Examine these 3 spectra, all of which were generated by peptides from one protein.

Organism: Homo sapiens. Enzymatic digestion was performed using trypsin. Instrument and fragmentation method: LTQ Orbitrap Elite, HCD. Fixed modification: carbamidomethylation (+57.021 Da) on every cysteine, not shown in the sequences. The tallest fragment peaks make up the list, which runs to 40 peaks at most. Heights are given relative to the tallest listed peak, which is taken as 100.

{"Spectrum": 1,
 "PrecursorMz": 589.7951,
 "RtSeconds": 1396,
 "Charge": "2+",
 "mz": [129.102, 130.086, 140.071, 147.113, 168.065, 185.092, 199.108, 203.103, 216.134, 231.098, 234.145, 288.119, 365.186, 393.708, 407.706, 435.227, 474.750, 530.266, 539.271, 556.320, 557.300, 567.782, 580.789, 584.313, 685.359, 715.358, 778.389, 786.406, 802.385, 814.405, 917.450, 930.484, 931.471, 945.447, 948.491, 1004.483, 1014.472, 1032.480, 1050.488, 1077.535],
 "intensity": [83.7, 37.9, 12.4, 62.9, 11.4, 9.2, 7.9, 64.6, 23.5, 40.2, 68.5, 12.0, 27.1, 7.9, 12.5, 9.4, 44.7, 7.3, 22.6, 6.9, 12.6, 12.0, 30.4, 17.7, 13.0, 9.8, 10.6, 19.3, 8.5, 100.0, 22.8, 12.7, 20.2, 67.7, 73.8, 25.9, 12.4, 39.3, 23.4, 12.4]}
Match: TEGLRQEMSK, confident
Ions assigned: 129.102 y1-H2O | 130.086 y1-NH3 | 147.113 y1 | 203.103 a2 | 216.134 y2-H2O | 231.098 b2 | 234.145 y2 | 288.119 b3 | 365.186 y3 | 407.706 b7 2+ | 474.750 y8 2+ | 530.266 y9-H2O 2+ | 539.271 y9 2+ | 557.300 b5 | 580.789 p-H2O 2+ | 685.359 b6 | 778.389 y6 | 786.406 a7 | 814.405 b7 | 917.450 a8 | 930.484 y8-H2O | 931.471 y8-NH3 | 945.447 b8 | 948.491 y8 | 1004.483 a9 | 1014.472 b9-H2O | 1032.480 b9 | 1077.535 y9

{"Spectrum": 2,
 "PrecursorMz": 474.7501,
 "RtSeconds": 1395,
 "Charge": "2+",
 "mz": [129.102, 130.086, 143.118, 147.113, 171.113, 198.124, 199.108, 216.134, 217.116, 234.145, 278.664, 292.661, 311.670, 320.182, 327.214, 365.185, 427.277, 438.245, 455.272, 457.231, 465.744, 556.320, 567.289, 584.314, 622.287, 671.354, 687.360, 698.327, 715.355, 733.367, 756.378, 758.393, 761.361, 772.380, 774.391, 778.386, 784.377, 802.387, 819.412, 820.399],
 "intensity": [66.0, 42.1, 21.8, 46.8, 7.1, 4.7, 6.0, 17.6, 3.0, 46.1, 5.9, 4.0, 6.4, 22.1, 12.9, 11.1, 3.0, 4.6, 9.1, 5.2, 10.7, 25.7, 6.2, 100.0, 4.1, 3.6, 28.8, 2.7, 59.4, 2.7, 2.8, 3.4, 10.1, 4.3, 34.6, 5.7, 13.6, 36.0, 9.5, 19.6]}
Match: GLRQEMSK, confident
Ions assigned: 129.102 y1-H2O | 130.086 y1-NH3 | 143.118 a2 | 147.113 y1 | 171.113 b2 | 216.134 y2-H2O | 217.116 y2-NH3 | 234.145 y2 | 292.661 b5 2+ | 327.214 b3 | 365.185 y3 | 427.277 a4 | 438.245 b4-NH3 | 455.272 b4 | 465.744 p-H2O 2+ | 556.320 a5 | 567.289 b5-NH3 | 584.314 b5 | 622.287 y5 | 687.360 a6 | 698.327 b6-NH3 | 715.355 b6 | 761.361 y6-NH3 | 774.391 a7 | 778.386 y6 | 784.377 b7-H2O | 802.387 b7

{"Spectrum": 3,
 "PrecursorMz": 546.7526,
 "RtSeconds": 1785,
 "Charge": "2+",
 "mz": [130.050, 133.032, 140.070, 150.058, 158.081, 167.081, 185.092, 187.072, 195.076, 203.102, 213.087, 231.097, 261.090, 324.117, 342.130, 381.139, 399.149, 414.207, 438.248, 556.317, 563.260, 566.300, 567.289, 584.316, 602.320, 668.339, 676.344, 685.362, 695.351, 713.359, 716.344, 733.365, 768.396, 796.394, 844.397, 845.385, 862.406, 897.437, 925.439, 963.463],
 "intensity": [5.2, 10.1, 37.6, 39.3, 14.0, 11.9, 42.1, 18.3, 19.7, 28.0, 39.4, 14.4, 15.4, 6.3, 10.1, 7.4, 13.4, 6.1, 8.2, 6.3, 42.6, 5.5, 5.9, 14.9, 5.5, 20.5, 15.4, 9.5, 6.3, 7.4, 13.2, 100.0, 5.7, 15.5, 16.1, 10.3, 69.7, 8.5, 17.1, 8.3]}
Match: ETEGLRQEM, confident
Ions assigned: 150.058 y1 | 187.072 internal-EG | 203.102 a2 | 213.087 b2-H2O | 231.097 b2 | 261.090 y2-H2O | 342.130 b3-H2O | 399.149 b4-H2O | 414.207 internal-RQE | 563.260 y4 | 668.339 b6-H2O | 676.344 y5 | 716.344 y6-NH3 | 733.365 y6 | 796.394 b7-H2O | 844.397 y7-H2O | 845.385 y7-NH3 | 862.406 y7 | 925.439 b8-H2O | 963.463 y8

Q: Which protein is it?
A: Apolipoprotein A-I (APOA1, P02647).

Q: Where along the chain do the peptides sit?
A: ETEGLRQEM (102-110), TEGLRQEMSK (103-112), GLRQEMSK (105-112).

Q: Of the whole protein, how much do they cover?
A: The coverage comes to 11 of 267 residues, or 4%.